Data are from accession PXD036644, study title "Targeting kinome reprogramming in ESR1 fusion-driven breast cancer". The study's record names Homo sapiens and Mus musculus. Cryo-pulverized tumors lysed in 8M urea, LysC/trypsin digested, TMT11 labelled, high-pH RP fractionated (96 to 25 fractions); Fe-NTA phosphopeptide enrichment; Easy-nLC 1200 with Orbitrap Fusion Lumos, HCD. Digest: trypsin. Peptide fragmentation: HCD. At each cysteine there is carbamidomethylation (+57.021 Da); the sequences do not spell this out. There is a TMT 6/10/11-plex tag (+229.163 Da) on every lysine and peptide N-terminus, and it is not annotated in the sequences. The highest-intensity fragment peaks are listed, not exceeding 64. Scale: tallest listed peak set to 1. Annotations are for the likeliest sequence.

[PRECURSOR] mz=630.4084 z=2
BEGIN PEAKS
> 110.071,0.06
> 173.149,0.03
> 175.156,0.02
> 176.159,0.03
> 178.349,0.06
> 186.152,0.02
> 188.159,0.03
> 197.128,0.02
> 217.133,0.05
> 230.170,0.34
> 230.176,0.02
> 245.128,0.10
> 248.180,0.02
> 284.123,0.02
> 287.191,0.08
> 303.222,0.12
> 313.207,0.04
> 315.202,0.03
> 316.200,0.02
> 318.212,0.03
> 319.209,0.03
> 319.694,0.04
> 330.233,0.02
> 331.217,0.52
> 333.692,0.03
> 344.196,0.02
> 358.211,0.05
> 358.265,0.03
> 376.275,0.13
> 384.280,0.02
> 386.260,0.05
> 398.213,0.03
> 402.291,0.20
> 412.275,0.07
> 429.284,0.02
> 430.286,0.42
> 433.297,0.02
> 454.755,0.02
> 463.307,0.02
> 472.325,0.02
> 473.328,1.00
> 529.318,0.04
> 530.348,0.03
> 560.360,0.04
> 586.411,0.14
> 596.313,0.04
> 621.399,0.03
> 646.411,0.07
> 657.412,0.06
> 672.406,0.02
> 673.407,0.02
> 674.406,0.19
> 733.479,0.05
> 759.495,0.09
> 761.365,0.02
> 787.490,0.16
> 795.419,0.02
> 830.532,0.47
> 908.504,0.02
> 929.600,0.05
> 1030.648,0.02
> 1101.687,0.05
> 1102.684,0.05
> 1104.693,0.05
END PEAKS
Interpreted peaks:
- y1 +K, 376.275
- y2 +P, 473.328
- y3 +L, 586.411
- y4 +F, 733.479
- y5 +P, 830.532
- y6 +V, 929.600
- b1 +T, 331.217
- b2 +V, 430.286
- b4 +PF, 674.406
- b5 +L, 787.490
- y1-H2O, 358.265
- b2-H2O, 412.275
- a1, 303.222
- a2, 402.291
- a4, 646.411
- a5, 759.495
- prec-H2O 2+, 621.399
- int VP, 197.128
- int PF-CO, 217.133
- int PF, 245.128
- int VPF, 344.196
- int PFL, 358.211
- cleaved tag, 230.170
Call: TVPFLPK (secure, 99%)
Formula: C56[13C]8H104N10[15N]2O13
Calculated mass: 1258.8055 Da
Mass error: -2.6 ppm
Backbone bonds with an ion: 6 of 6
Taxon: Homo sapiens
Measured neutral mass: 1258.802 Da
Apparently also in the isolation window: LEGHELPADLPPHLIPPSK (4+), giving y2 463.307, b3 529.318, y3 560.360, y4 657.412, b5 795.419, b6 908.504